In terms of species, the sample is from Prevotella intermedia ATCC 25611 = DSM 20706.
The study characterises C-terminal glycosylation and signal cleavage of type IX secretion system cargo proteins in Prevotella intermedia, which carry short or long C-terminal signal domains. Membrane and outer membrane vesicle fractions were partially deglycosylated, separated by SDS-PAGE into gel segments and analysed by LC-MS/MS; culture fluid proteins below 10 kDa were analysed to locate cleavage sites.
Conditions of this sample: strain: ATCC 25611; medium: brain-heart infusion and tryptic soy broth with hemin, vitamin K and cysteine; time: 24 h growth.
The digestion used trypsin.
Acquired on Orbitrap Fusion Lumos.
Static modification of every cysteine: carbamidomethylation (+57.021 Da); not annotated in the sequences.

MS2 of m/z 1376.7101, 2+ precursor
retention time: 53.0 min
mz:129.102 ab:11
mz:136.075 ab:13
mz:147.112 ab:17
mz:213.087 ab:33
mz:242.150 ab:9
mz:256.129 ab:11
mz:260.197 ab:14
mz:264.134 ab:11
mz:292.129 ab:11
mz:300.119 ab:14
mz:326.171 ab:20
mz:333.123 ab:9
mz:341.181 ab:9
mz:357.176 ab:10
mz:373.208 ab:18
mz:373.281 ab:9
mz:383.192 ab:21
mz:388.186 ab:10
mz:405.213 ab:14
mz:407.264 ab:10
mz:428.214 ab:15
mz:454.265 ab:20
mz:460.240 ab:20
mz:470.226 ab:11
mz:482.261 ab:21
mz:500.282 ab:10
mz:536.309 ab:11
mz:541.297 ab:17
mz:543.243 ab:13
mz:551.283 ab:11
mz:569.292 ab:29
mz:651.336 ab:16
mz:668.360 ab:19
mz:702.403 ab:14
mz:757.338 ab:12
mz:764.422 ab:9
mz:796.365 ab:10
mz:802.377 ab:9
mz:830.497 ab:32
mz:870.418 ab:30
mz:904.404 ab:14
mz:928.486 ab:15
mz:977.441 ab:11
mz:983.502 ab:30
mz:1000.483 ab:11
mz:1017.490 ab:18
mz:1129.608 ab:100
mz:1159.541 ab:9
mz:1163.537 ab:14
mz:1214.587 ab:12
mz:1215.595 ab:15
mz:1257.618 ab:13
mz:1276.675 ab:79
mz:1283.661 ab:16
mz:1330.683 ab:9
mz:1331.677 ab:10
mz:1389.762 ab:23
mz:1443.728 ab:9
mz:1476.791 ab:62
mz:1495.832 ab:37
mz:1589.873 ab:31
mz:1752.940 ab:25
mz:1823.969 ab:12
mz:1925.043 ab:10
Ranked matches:
1. VSPDLGVCTAYLSIFPSDKAEELLK: firm, 99%
PTMs: only the fixed ones
Precursor error: +0.6 ppm
Share of listed intensity explained: 60%
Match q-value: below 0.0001
Protein match: Ribosome-binding factor A (rbfA, A0A0H5BJJ1)
Residues: 40-64
Order taken from the database: V1-S2, P3-G6, C8-T9, P16-D18, A20-E22
Peak identities: 147.11 [y1], 260.20 [y2], 373.28 [y3], 702.40 [y6], 830.50 [y7], 1129.61 [y10], 1276.68 [y11], 1389.76 [y12], 1476.79 [y13], 1589.87 [y14], 1752.94 [y15], 1823.97 [y16], 1283.66 [y23 2+], 569.29 [b6], 668.36 [b7], 1000.48 [b10], 1163.54 [b11], 129.10 [y1-H2O], 551.28 [b6-H2O], 1017.49 [b19-NH3 2+], 541.30 [a6], 213.09 [internal PD], 300.12 [internal SPD], 326.17 [internal PDL], 333.12 [internal CTA], 383.19 [internal PDLG], 428.21 [internal PSDK], 482.26 [internal PDLGV], 136.08 [imm. Y]